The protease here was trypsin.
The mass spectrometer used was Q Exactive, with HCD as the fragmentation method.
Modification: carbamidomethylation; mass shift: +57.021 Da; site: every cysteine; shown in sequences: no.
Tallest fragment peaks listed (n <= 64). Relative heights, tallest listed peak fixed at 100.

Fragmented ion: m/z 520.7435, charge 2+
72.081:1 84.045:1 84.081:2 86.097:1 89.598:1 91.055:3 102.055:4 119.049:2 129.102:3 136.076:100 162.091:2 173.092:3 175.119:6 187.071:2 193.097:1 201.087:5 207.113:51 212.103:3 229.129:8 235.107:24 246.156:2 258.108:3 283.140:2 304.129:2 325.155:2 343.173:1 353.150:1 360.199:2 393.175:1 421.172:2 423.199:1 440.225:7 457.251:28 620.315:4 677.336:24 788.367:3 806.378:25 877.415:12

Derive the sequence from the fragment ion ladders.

Taking the precursor at m/z 520.7435 with its charge of 2+, we get a neutral mass of 1039.472 Da.

Here is the y series, read from the C-terminus and starting from water plus a proton (19.018):
y1 175.119: +156.101 = R
y2 246.156: +71.037 = A
y3 360.199: +114.043 = N
y4 457.251: +97.052 = P
y5 620.315: +163.064 = Y
y6 677.336: +57.021 = G
y7 806.378: +129.042 = E
y8 877.415: +71.037 = A
Spacing between the final y ion and MH+: 163.06 = Y

b ladder, read from the N-terminal end, beginning with a proton (1.007):
b2 235.107: +234.100 = a mass that would fit A + Y, or F + S, or H + P
b? 421.172: +186.065 = a mass that would fit W, or A + D, or E + G

Peptide: YAEGYPNAR | calculated mass: 1039.472 Da.

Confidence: very high
Fragment annotation: [(175.12, "y1"), (246.16, "y2"), (360.20, "y3"), (457.25, "y4"), (229.13, "y4²⁺"), (620.32, "y5"), (677.34, "y6"), (806.38, "y7"), (877.42, "y8"), (235.11, "b2"), (421.17, "b4"), (343.17, "y3-NH3"), (440.23, "y4-NH3"), (788.37, "y7-H2O"), (207.11, "a2"), (393.18, "a4"), (173.09, "int(AE-CO)"), (187.07, "int(EG)"), (201.09, "int(AE)"), (212.10, "int(PN)"), (258.11, "int(AEG)"), (283.14, "int(PNA)"), (84.05, "imm(E-H2O)"), (102.06, "imm(E)"), (136.08, "imm(Y)")]